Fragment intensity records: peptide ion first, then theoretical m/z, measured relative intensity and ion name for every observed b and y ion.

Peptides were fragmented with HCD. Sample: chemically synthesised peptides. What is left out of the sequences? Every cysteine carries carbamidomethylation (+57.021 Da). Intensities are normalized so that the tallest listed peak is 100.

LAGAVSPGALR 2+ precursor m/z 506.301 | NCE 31
175.119(10%) y1
185.128(41%) b2
242.150(33%) b3
257.161(8%) y5^2
288.203(3%) y2
300.677(2%) y6^2
313.187(27%) b4
412.255(6%) b5
449.759(3%) y10^2
513.314(58%) y5
600.346(96%) y6
699.415(58%) y7
770.452(8%) y8
827.473(100%) y9
898.510(23%) y10

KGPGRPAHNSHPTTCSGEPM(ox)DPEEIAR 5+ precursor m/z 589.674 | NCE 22
175.119(1%) y1
246.156(2%) y2
357.693(33%) y6^2
359.240(2%) y3
415.206(6%) y7^2
458.249(1%) b9^2
488.283(4%) y4
488.724(1%) y8^2
533.592(1%) b15^3
537.250(44%) y9^2
562.602(3%) b16^3
570.294(5%) b11^2
581.609(8%) b17^3
617.325(4%) y5
624.624(100%) b18^3
656.975(2%) b19^3
669.345(1%) b13^2
705.986(4%) b20^3
714.378(23%) y6
719.869(1%) b14^2
744.329(16%) b21^3
829.405(10%) y7
871.911(2%) b17^2
936.432(6%) b18^2
976.440(1%) y8
1073.493(1%) y9

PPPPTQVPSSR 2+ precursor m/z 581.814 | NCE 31
175.119(2%) y1
195.113(10%) b2
436.235(9%) y8^2
446.236(5%) y4
484.762(100%) y9^2
533.288(72%) y10^2
545.304(2%) y5
673.363(1%) y6
774.410(2%) y7
871.463(13%) y8
968.516(34%) y9
1065.569(4%) y10

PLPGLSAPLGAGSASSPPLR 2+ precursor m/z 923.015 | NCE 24
175.119(4%) y1
211.144(4%) b2
478.302(6%) b5
482.309(5%) y4
565.334(3%) b6
636.372(14%) b7
684.367(2%) y15^2
814.442(3%) y8
817.947(100%) y18^2
871.463(6%) y9
874.489(3%) y19^2
942.500(2%) y10
999.522(7%) y11
1209.659(32%) y13
1280.696(6%) y14
1367.728(12%) y15
1634.886(4%) y18

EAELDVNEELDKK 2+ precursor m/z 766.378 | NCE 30
147.113(12%) y1
201.087(33%) b2
275.208(37%) y2
330.130(54%) b3
390.235(16%) y3
438.227(1%) y7^2
443.214(5%) b4
487.761(8%) y8^2
503.319(14%) y4
545.275(10%) y9^2
558.241(14%) b5
601.817(26%) y10^2
632.361(16%) y5
666.338(31%) y11^2
701.857(16%) y12^2
761.404(17%) y6
771.352(1%) b7
875.447(65%) y7
900.395(3%) b8
974.515(53%) y8
1029.437(2%) b9
1089.542(100%) y9
1142.521(1%) b10
1202.626(47%) y10
1257.548(4%) b11
1331.669(17%) y11
1385.643(1%) b12

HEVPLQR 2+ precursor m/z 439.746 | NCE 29
175.119(18%) y1
257.161(1%) y4^2
267.109(74%) b2
303.178(3%) y2
366.177(24%) b3
416.262(1%) y3
463.230(1%) b4
513.314(84%) y4
576.314(4%) b5
612.383(100%) y5
741.425(83%) y6

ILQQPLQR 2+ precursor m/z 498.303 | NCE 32
175.119(11%) y1
227.175(17%) b2
257.161(15%) y4^2
303.178(7%) y2
355.234(8%) b3
385.219(3%) y6^2
416.262(5%) y3
441.761(1%) y7^2
483.293(1%) b4
513.314(100%) y4
641.373(42%) y5
769.432(59%) y6
882.516(15%) y7

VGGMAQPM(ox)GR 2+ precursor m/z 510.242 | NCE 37
157.097(28%) b2
175.119(11%) y1
214.119(69%) b3
232.140(11%) y2
345.159(4%) b4
379.176(2%) y3
416.196(6%) b5
476.229(100%) y4
604.287(18%) y5
675.324(44%) y6
806.365(3%) y7
863.386(7%) y8
920.408(23%) y9

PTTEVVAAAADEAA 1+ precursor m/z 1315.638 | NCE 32
199.108(14%) b2
300.155(16%) b3
429.198(100%) b4
528.266(90%) b5
627.335(38%) b6
698.372(30%) b7
769.409(25%) b8
840.446(13%) b9

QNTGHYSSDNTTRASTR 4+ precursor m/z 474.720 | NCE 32
175.119(7%) y1
243.109(1%) b2
269.622(1%) b5^2
276.167(1%) y2
295.672(1%) y5^2
346.196(7%) y6^2
363.199(2%) y3
396.720(17%) y7^2
434.236(5%) y4
453.548(2%) y12^3
453.741(61%) y8^2
499.234(25%) y13^3
511.255(29%) y9^2
518.241(20%) y14^3
538.237(3%) b5
540.905(2%) b15^3
551.924(23%) y15^3
554.771(54%) y10^2
589.938(8%) y16^3
598.287(100%) y11^2
679.818(87%) y12^2
748.348(5%) y13^2
776.859(4%) y14^2

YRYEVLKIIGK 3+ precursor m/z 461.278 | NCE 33
147.113(17%) y1
159.113(1%) y3^2
204.134(50%) y2
215.655(1%) y4^2
279.702(6%) y5^2
306.642(11%) b4^2
317.218(42%) y3
320.172(12%) b2
336.244(6%) y6^2
356.177(1%) b5^2
385.779(2%) y7^2
412.719(1%) b6^2
430.302(38%) y4
476.766(2%) b7^2
483.235(8%) b3
531.832(1%) y9^2
533.308(22%) b8^2
558.397(34%) y5
589.850(3%) b9^2
609.882(1%) y10^2
612.278(100%) b4
618.361(3%) b10^2
671.481(13%) y6
711.346(68%) b5
770.550(1%) y7
824.430(51%) b6
952.525(16%) b7
1065.609(2%) b8

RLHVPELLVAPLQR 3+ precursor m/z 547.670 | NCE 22
175.119(2%) y1
253.664(1%) b4^2
257.161(17%) y4^2
292.679(10%) y5^2
302.190(1%) b5^2
303.178(1%) y2
342.214(5%) y6^2
366.711(15%) b6^2
398.756(4%) y7^2
407.251(3%) b3
416.262(2%) y3
423.253(76%) b7^2
455.298(2%) y8^2
479.795(100%) b8^2
506.320(26%) b4
513.314(73%) y4
529.329(61%) b9^2
564.848(38%) b10^2
568.345(20%) y10^2
584.352(68%) y5
613.374(1%) b11^2
617.880(1%) y11^2
669.916(1%) b12^2
683.420(55%) y6
686.409(1%) y12^2
732.415(7%) b6
796.504(13%) y7
845.499(18%) b7
909.588(3%) y8
958.583(14%) b8
1038.631(1%) y9
1057.652(3%) b9
1128.689(3%) b10
1135.683(1%) y10